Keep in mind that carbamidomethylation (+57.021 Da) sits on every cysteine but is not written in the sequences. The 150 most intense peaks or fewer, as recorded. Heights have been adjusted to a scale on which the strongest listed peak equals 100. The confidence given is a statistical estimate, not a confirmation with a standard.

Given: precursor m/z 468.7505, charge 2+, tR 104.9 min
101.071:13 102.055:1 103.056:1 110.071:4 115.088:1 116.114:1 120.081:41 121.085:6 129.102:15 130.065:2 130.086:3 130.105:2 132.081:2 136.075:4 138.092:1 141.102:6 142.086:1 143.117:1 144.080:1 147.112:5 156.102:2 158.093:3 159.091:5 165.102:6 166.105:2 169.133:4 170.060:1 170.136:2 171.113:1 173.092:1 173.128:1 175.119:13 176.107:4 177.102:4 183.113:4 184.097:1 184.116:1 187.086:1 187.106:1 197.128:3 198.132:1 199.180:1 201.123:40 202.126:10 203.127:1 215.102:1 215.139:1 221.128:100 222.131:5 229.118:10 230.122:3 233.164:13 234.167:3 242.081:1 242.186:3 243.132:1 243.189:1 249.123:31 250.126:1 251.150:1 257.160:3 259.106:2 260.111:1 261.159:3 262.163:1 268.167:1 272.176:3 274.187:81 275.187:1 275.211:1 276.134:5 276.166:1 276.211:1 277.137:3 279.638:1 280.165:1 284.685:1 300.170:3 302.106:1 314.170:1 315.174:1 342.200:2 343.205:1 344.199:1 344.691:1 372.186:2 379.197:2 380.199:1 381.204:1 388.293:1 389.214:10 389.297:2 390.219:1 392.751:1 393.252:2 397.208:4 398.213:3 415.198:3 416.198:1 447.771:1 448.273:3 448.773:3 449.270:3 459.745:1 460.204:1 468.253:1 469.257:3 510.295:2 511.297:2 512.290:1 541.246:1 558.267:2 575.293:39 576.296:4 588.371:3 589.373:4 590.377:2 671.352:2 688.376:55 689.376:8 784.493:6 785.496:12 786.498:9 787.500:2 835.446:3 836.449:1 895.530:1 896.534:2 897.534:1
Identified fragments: y1 +R at 175.119, y2 +V at 274.187, y3 +D at 389.214, y4 +W at 575.293, y5 +I at 688.376, y5^2+ at 344.691, y6 +F at 835.446, b2 +TF at 249.123, y1-17 at 158.093, y2-17 at 257.160, y3-17 at 372.186, y4-17 at 558.267, y4-17^2+ at 279.638, y5-17 at 671.352, b3-18 at 344.199, a2 at 221.128, precursor-18^2+ at 459.745, int. DV-28 at 187.106, int. DV at 215.102, int. FI-28 at 233.164, int. FI at 261.159, int. IW-28 at 272.176, int. IW at 300.170, int. IWD at 415.198, imm. F at 120.081, imm. W at 159.091, imm. F 13C at 121.085, a2 13C at 222.131, int. FI-28 13C at 234.167, b2 13C at 250.126, int. FI 13C at 262.163, y3 13C at 390.219, int. IWD 13C at 416.198, y4 13C at 576.296, y5 13C at 689.376, y6 13C at 836.449
Suggested sequence: TFIWDVR
Assignment confidence: 0.99
Mass error: -0.1 ppm; Protein match: CUB domain-containing protein 1 (Cdcp1, Q5U462); Protein positions: 124-130; Species: Mus musculus; Observed mass: 935.486 Da; Stretches of unproven order: none
Likely interfering peptide: DLLFQPVAELKK (3+), giving y1 at 147.112, b2 at 229.118, b3 at 342.200, y3 at 388.293, y5 at 588.371, y7 at 784.493

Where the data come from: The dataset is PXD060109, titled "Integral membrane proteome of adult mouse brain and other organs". organism=Mus musculus. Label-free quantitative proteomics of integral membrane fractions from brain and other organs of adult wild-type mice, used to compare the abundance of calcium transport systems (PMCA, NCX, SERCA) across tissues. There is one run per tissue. Conditions of this sample: genotype: wild type; material: intestine; extract: integral membrane fraction (carbonate-extracted); time: adult. The proteins underwent trypsin digestion.